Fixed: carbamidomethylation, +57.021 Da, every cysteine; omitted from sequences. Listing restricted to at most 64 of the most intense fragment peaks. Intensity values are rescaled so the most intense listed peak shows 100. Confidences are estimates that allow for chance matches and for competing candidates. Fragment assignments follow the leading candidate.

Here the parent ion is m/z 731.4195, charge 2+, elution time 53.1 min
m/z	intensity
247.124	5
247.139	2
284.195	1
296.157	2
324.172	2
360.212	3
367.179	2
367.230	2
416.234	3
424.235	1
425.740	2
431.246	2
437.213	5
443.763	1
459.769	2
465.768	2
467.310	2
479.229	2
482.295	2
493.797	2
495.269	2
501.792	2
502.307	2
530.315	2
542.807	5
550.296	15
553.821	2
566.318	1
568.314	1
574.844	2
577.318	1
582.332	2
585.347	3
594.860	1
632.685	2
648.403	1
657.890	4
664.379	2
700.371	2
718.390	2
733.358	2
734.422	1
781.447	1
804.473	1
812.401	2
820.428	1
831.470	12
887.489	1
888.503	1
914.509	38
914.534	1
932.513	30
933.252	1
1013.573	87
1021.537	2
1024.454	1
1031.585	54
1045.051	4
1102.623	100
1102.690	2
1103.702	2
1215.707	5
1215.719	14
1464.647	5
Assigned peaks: [(247.124, "y2 +VE"), (360.212, "y3 +L"), (431.246, "y4 +A"), (530.315, "y5 +V"), (437.213, "b4"), (550.296, "b5 +I"), (718.390, "b7 +PA"), (831.470, "b8 +L"), (416.234, "b8(2+)"), (932.513, "b9 +T"), (1031.585, "b10 +V"), (1102.623, "b11 +A"), (1215.707, "b12 +L"), (657.890, "b13(2+) +V"), (700.371, "b7-H2O"), (914.509, "b9-H2O"), (1013.573, "b10-H2O"), (542.807, "b11-H2O(2+)"), (284.195, "VAL internal"), (482.295, "PALTV internal")]
Sequence: ALHDIPALTVALVE, 99%
Mods: none; Elemental formula: C67H112N16O20; Calculated monoisotopic mass: 1460.8239 Da; Precursor error: +0.4 ppm; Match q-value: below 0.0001; Peptide ends: one end was not made by the enzyme; Order not shown by the fragments: A1-D4, P6-A7

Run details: Organism of origin: Caulobacter vibrioides NA1000. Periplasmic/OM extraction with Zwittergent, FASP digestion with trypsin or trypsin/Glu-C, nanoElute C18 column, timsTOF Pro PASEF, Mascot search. Recorded for this sample: strain: NA1000; medium: PYE. The digestion used trypsin. Measured on timsTOF Pro.